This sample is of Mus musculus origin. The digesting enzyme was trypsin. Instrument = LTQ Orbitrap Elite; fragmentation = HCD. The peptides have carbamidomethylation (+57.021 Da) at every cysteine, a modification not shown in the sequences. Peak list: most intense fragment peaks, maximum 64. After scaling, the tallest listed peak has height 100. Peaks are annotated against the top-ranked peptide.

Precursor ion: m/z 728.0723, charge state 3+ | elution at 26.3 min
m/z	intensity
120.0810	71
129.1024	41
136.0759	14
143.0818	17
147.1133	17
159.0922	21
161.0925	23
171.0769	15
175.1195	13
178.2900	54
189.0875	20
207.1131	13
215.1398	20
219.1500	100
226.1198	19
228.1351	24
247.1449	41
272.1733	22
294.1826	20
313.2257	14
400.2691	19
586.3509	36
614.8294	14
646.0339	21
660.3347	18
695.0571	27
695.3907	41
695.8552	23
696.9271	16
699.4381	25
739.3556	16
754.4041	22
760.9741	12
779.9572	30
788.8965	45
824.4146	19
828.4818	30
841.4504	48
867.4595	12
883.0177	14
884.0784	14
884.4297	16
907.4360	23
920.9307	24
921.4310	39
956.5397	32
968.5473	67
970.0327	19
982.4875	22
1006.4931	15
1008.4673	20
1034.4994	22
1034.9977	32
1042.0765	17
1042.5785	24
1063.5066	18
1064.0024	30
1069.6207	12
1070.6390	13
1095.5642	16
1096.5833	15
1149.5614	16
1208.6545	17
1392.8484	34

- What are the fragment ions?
  175.1195 = y1 +R; 272.1733 = y2 +P; 400.2691 = y3 +K; 586.3509 = y4 +W; 699.4381 = y5 +L; 828.4818 = y6 +E; 956.5397 = y7 +Q; 1069.6207 = y8 +I; 1392.8484 = y11 +PLL; 696.9271 = y11(2+); 760.9741 = y12(2+) +K; 968.5473 = y16(2+); 646.0339 = y16(3+); 1042.0765 = y17(2+) +F; 695.0571 = y17(3+); 247.1449 = b2 +VF; 1096.5833 = b10-17; 219.1500 = a2; 120.0810 = imm F; 159.0922 = imm W; 695.3907 = y17(3+)+i; 1042.5785 = y17(2+)+i

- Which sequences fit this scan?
  VFGDNEKPLLIQELWKPR (confidence 0.99)